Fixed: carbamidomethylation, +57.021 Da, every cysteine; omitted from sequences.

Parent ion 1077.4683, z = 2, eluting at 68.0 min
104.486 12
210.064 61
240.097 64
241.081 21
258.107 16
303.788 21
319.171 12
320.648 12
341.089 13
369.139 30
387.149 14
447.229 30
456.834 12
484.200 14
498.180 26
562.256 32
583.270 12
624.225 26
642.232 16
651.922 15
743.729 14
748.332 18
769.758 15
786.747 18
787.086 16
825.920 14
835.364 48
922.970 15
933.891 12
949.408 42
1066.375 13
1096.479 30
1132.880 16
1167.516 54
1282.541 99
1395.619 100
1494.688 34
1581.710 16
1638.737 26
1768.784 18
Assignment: EQEEGSVLDAFNSWDQSGR, 0.99
Modifications: none
Monoisotopic mass: 2152.9298 Da
Bonds covered: 15 of 18
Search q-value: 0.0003
Protein: Calmodulin-like protein 12 (LOC116305655, A0A6P8IVY0)
Residues: 82-100
Measured neutral mass: 2152.922 Da
Specificity: one end was not made by the enzyme
Interpreted peaks:
y12 1395.62
y11 1282.54
b2-H2O 240.10
y10 1167.52
y7 835.36
y8 949.41
y13 1494.69
y5 562.26
y4 447.23
y9 1096.48
b3-H2O 369.14
y15 1638.74
b4-H2O 498.18
b2-NH3 241.08
y6 748.33
b6-H2O 642.23
b2 258.11
y14 1581.71
b3 387.15
y3 319.17

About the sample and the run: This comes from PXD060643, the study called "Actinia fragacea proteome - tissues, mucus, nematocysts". This one is from Actinia fragacea. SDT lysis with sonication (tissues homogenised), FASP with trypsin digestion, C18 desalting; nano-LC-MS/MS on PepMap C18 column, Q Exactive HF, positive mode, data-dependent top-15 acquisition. Recorded for this sample: extract: SDT buffer protein extract, trypsin digest. Digest: trypsin. Acquisition: HCD on Q Exactive HF.